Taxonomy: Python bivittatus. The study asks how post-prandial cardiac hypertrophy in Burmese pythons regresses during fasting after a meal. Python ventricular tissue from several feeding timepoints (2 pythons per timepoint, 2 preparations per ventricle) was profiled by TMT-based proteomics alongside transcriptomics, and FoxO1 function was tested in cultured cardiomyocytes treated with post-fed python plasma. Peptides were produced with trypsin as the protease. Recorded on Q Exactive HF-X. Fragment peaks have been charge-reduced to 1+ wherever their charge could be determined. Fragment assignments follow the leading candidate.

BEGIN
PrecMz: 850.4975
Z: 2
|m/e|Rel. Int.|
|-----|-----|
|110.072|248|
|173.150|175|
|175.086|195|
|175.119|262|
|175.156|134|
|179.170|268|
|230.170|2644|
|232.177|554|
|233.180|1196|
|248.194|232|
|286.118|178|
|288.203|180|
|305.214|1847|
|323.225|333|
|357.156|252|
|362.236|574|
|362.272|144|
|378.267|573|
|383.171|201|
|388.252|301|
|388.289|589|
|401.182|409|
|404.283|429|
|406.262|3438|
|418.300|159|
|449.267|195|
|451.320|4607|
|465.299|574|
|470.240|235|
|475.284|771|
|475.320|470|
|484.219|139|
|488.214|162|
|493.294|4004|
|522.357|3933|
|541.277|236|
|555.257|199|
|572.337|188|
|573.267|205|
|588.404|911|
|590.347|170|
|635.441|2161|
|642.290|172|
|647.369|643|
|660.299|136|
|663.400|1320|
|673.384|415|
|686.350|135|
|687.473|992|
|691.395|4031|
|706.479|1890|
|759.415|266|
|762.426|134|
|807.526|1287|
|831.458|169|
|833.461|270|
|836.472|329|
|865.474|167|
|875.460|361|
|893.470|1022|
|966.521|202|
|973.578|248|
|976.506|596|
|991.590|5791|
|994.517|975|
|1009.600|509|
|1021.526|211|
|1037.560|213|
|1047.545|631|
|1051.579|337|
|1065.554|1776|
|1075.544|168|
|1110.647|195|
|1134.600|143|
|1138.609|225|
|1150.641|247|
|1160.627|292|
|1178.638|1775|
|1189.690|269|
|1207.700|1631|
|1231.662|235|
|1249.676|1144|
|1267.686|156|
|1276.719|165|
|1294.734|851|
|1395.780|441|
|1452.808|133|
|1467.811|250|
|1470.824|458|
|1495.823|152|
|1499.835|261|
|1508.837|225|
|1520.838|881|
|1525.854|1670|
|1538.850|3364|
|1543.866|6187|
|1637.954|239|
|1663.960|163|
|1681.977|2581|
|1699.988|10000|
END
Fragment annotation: 1699.988 (parent); 991.590 (y6-H2O); 451.320 (y1); 691.395 (b4); 493.294 (b2); 522.357 (y2); 406.262 (b1); 635.441 (y3); 706.479 (y4); 305.214 (intact tag); 1065.554 (b7); 1178.638 (b8); 1207.700 (y8); 663.400 (a4); 807.526 (y5); 1249.676 (b9); 893.470 (b5); 994.517 (b6); 1294.734 (y9); 475.284 (b2-H2O); 1047.545 (b7-H2O); 976.506 (b6-H2O); 465.299 (a2); 378.267 (a1); 1009.600 (y6); 673.384 (b4-H2O); 401.182 (int PTW[Oxidation]); 875.460 (b5-H2O); 1160.627 (b8-H2O); 1189.690 (y8-H2O); 1150.641 (a8); 1231.662 (b9-H2O); 1037.560 (a7); 573.267 (int PTW[Oxidation]TA); 966.521 (a6); 383.171 (int PTW[Oxidation]-H2O); 1110.647 (y7); 572.337 (b3-H2O); 590.347 (b3); 865.474 (a5); 1276.719 (y9-H2O); 488.214 (int SPTW[Oxidation]); 686.350 (int PTW[Oxidation]TAL)
Suggested sequence: [TMTpro]-TSPTW[Oxidation]TALAK[TMTpro] 90%
Chemical formula: C65[13C]14H128N14[15N]4O22 | Theoretical neutral mass: 1698.9802 Da | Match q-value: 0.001 | From protein: Sodium/potassium-transporting ATPase subunit alpha (LOC103054113, A0A9F2R4B3)